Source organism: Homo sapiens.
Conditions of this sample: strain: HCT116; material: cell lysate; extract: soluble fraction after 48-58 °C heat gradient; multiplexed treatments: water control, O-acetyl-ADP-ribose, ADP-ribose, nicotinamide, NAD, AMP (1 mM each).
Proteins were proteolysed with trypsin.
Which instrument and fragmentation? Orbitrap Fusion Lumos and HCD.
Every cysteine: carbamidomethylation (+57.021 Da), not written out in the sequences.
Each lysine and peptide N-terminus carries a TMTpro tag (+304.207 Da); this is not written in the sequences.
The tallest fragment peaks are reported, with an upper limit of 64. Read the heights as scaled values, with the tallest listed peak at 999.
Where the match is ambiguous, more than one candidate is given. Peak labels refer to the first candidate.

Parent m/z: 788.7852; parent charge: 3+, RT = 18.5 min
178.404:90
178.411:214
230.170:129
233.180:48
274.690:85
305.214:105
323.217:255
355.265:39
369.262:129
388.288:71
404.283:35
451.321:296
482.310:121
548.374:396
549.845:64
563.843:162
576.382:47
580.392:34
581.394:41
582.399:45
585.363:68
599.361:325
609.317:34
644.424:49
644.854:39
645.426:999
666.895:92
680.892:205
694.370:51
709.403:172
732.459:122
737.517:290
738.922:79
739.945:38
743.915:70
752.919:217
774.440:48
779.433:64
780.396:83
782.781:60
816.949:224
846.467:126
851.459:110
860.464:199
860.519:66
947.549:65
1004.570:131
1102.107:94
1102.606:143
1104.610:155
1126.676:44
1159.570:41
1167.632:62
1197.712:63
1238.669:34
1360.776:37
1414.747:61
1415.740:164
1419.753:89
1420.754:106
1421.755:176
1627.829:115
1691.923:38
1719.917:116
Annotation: 451.321 y(1) +K, 548.374 y(2) +P, 274.690 y(2)²⁺, 645.426 y(3) +P, 323.217 y(3)²⁺, 732.459 y(4) +S, 860.519 y(6) +AG, 947.549 y(7) +S, 1004.570 y(8) +G, 1167.632 y(9) +Y, 1238.669 y(10) +A, 1627.829 y(13) +PEY, 737.517 b(1) +K, 369.262 b(1)²⁺, 482.310 b(3)²⁺ +PE, 1126.676 b(4) +Y, 563.843 b(4)²⁺, 1197.712 b(5) +A, 599.361 b(5)²⁺, 1360.776 b(6) +Y, 680.892 b(6)²⁺, 709.403 b(7)²⁺ +G, 752.919 b(8)²⁺ +S, 816.949 b(10)²⁺ +AG, 1719.917 b(11) +S, 860.464 b(11)²⁺, 743.915 b(8)-H2O²⁺, 779.433 b(9)-H2O²⁺, 851.459 b(11)-H2O²⁺, 1691.923 a(11), 782.781 precursor-H2O³⁺, 305.214 tag ion
Leading candidate: KPEYAYGSAGSPPK 0.99
Modifications: only the fixed ones | Theoretical neutral mass: 2363.3307 Da | Share of listed intensity explained: 67% | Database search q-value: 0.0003 | Protein: Peptidyl-prolyl cis-trans isomerase FKBP4 (FKBP4, Q02790) | Measured neutral mass: 2363.334 Da | Cleavage: one end was not made by the enzyme